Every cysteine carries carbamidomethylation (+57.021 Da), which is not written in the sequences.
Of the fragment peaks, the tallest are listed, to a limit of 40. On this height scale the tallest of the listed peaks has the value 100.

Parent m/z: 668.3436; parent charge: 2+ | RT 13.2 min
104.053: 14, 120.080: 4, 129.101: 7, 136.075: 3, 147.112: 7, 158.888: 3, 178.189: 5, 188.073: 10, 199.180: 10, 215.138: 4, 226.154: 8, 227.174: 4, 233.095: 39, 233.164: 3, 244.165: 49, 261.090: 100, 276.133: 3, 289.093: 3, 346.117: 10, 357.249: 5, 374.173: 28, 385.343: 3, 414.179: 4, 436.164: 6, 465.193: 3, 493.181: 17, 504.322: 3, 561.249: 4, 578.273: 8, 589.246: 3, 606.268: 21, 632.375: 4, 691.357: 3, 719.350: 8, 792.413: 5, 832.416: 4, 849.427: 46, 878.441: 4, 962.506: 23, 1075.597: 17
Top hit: MELLGCQFIPK
Estimated probability: 0.99
Modifications: only the fixed ones; Theoretical neutral mass: 1334.6727 Da; Mass error: -0.0 ppm; Share of listed intensity explained: 81%; Cleavages seen: 9 of 10; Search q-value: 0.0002; Residues the ladder does not order: M1-E2
Peak annotations: 147.112: y1, 244.165: y2, 357.249: y3, 504.322: y4, 632.375: y5, 792.413: y6, 849.427: y7, 962.506: y8, 1075.597: y9, 261.090: b2, 374.173: b3, 129.101: y1-18, 226.154: y2-18, 233.095: a2, 199.180: internal LL-28, 227.174: internal LL, 276.133: internal QF, 289.093: internal CQ, 346.117: internal GCQ, 436.164: internal CQF, 493.181: internal GCQF, 104.053: imm(M), 120.080: imm(F)

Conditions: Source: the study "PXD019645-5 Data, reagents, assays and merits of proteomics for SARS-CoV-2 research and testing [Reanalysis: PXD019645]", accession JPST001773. The digesting enzyme was trypsin. Spectrometer: Orbitrap Fusion Lumos.